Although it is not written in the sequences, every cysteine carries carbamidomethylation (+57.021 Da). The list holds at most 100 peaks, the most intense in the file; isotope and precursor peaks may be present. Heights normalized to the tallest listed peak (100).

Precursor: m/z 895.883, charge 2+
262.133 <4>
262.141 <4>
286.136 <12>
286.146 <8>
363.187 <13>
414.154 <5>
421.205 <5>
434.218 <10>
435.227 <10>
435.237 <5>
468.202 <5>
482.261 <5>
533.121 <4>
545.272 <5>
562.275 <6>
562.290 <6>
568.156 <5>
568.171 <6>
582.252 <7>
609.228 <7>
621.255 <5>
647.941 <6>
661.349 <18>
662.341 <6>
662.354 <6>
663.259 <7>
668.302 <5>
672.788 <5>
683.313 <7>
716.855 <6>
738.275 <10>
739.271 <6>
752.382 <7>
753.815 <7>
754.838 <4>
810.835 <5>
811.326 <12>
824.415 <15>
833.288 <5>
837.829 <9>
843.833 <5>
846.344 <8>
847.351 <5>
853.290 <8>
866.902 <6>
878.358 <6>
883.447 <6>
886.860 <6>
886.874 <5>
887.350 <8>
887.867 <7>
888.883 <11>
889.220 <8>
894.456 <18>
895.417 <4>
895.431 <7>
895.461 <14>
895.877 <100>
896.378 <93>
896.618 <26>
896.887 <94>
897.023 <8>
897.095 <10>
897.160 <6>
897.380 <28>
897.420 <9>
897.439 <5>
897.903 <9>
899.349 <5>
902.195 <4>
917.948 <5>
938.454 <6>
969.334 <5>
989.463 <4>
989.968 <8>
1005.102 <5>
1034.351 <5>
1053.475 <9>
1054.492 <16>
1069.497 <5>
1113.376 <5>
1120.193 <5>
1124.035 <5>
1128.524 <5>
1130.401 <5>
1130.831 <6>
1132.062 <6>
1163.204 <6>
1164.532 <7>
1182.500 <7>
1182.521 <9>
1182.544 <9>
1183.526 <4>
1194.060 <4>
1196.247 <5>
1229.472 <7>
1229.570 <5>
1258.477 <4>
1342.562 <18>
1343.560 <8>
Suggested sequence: VADYCEDNYVQATDK - 99%
Modifications: only the fixed ones; Elemental formula: C75H111N19O30S; Explained intensity: 52%; Backbone bonds with an ion: 13 of 14; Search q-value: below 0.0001; From protein: ABI gene family member 3 (ABI3, Q9P2A4); Location: 29-43; Taxon: Homo sapiens; Measured neutral mass: 1789.751 Da; Residues whose order the peaks leave open: D14-K15
Peak identities: y2 at 262.141 | b3 at 286.136 | y3 at 363.187 | y4 at 434.218 | y5 at 562.290 | int(DYCE) at 568.171 | b5 at 609.228 | y6 at 661.349 | y6 isotope at 662.354 | y11-NH3++ at 663.259 | b6 at 738.275 | y13++ at 810.835 | y7 at 824.415 | y14-NH3++ at 837.829 | y14++ at 846.344 | b7 at 853.290 | p-H2O++ at 886.874 | p-NH3++ at 887.350 | p++ at 895.877 | p++ isotope at 896.378 | p++ 2nd isotope at 896.887 | y8 at 938.454 | y9 at 1053.475 | b9-NH3 at 1113.376 | b9 at 1130.401 | y10-H2O at 1164.532 | y10 at 1182.521 | y10 isotope at 1183.526 | b10 at 1229.472 | y11 at 1342.562 | y11 isotope at 1343.560

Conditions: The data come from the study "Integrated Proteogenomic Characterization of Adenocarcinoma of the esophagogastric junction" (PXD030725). Species sampled: Homo sapiens. Conditions of this sample: material: esophagogastric junction tissue. Proteins were subjected to digestion with trypsin. Tandem mass spectra were obtained on autoflex.